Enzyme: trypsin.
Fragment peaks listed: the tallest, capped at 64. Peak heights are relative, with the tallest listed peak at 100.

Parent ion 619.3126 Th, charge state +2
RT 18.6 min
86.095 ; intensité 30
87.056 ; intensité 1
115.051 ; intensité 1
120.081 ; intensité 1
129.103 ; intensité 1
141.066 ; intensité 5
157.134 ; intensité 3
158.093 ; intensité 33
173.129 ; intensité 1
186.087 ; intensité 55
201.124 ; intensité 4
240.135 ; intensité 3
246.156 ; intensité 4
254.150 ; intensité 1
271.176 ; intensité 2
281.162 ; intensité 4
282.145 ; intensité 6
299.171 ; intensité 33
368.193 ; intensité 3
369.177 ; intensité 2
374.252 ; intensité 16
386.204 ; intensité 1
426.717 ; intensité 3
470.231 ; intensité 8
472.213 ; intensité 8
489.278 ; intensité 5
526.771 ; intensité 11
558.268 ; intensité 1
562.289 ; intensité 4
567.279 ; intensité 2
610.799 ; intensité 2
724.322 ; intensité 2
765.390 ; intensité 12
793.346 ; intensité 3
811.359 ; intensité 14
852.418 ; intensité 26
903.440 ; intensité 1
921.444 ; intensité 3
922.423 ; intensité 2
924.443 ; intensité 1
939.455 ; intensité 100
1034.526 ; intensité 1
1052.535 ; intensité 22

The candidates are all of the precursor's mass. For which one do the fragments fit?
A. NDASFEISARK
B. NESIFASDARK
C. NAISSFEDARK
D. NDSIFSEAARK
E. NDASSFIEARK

The answer is C.

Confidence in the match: firm, 99%
Identified fragments:
- imm. L/I, 86.10
- a1, 87.06
- imm. F, 120.08
- y1-H2O, 129.10
- a2, 158.09
- IS-CO internal, 173.13
- b2, 186.09
- IS internal, 201.12
- a3, 271.18
- b3-H2O, 281.16
- b3-NH3, 282.15
- b3, 299.17
- b4-H2O, 368.19
- b4-NH3, 369.18
- y3, 374.25
- b4, 386.20
- y7^2+, 426.72
- y8^2+, 470.23
- EDAR internal, 472.21
- y4, 489.28
- y9^2+, 526.77
- y10^2+, 562.29
- precursor-NH3^2+, 610.80
- y6, 765.39
- y7, 852.42
- y8-H2O, 921.44
- y8-NH3, 922.42
- y8, 939.46
- y9-H2O, 1034.53
- y9, 1052.54